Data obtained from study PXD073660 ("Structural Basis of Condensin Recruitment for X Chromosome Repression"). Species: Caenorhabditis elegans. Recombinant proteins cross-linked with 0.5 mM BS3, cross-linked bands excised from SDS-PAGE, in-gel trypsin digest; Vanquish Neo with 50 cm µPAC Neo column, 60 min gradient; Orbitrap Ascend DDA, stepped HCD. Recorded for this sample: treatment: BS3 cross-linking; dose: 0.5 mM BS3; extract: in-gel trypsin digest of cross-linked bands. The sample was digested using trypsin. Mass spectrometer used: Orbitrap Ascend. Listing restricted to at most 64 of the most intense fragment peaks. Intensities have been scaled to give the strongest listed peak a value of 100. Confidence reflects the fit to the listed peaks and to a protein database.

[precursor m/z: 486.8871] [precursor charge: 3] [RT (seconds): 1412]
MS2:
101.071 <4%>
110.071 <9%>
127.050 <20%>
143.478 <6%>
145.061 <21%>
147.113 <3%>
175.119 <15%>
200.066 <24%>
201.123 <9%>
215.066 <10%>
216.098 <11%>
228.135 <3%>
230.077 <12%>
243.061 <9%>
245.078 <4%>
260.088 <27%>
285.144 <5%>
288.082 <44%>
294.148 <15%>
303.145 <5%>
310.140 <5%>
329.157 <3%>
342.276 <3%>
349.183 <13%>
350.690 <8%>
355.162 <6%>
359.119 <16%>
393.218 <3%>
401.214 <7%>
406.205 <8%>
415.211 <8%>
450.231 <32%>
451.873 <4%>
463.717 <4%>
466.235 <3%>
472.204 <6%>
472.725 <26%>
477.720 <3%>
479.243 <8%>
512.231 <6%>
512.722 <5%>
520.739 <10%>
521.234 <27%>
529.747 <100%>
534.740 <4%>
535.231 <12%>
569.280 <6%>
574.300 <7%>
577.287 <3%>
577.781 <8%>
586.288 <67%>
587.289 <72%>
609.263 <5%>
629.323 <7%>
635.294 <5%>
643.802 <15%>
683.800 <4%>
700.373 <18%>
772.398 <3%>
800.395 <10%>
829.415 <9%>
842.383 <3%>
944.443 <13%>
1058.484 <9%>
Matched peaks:
- y1 +R, 175.119
- y3 +SS, 349.183
- y4 +T, 450.231
- y5 +H, 587.289
- y5++, 294.148
- y6 +I, 700.373
- y6++, 350.690
- y7 +E, 829.415
- y7++, 415.211
- y8 +D, 944.443
- y8++, 472.725
- y9 +N, 1058.484
- y9++, 529.747
- y10++ +I, 586.288
- y11++ +D, 643.802
- b2 +[+57.0215]-DD, 288.082
- y5-H2O, 569.280
- y5-H2O++, 285.144
- y7-H2O++, 406.205
- y8-H2O++, 463.717
- y9-H2O++, 520.739
- y9-NH3++, 521.234
- y10-H2O++, 577.287
- y10-NH3++, 577.781
- y11-NH3++, 635.294
- a1, 145.061
- a2, 260.088
- int IN, 228.135
- int ND, 230.077
- int DE, 245.078
- int NDE, 359.119
- int INDE, 472.204
- immonium H, 110.071
ID: [+57.0215]-DDINDEIHTSSR (0.65) / D[+57.0215]DINDEIHTSSR (0.25)
Species: Caenorhabditis elegans
Precursor neutral mass: 1457.639 Da